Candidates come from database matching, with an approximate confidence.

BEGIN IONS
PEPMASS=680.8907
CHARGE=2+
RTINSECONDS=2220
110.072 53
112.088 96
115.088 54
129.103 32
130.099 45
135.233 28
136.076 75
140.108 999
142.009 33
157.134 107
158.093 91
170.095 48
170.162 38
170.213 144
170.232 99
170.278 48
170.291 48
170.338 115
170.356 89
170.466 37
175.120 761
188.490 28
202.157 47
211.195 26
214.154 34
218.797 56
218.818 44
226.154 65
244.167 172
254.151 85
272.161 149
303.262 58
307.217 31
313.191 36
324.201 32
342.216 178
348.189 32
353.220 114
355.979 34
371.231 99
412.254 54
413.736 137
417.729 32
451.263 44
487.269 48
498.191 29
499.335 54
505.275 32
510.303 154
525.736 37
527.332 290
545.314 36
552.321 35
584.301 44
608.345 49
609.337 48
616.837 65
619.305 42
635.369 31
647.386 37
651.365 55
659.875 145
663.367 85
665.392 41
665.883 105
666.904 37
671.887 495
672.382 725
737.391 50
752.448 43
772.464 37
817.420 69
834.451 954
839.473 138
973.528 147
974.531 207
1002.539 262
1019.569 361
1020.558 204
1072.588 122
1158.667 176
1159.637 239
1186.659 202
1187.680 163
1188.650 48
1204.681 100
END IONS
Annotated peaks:
ion	m/z
y1	175.120
y4	609.337
y6	737.391
y7	834.451
y7²⁺	417.729
y9²⁺	545.314
b2	272.161
b3	371.231
b4	527.332
b7	752.448
b8	839.473
b9	1002.539
b10	1186.659
y1-NH3	158.093
y2-NH3	342.216
y3-NH3	505.275
y7-NH3	817.420
y8-NH3	973.528
y8-NH3²⁺	487.269
y9-NH3	1072.588
y10-NH3	1159.637
b2-H2O	254.151
b3-H2O	353.220
b4-NH3	510.303
a1	157.134
a2	244.167
a4	499.335
a10	1158.667
precursor-H2O²⁺	671.887
precursor-NH3²⁺	672.382
Imm-R-NH3	112.088
Imm-Y	136.076
Leading candidate: K(+56.03)SVRPGASYK(+56.03)R
Probability: 85%
Close rivals: none
Modified residues: propionylation on K1 and propionylation on K10
Elemental formula: C60H101N19O17
Bonds covered: 8 of 10
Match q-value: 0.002
Species: Homo sapiens
Measured neutral mass: 1359.767 Da

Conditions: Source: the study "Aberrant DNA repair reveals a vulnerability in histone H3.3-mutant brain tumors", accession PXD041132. Material from Homo sapiens was analysed. Conditions of this sample: strain: U2OS; material: cells (histone gel bands from total extract). Protease used: trypsin. Precursors were fragmented using HCD; instrument: Q Exactive HF.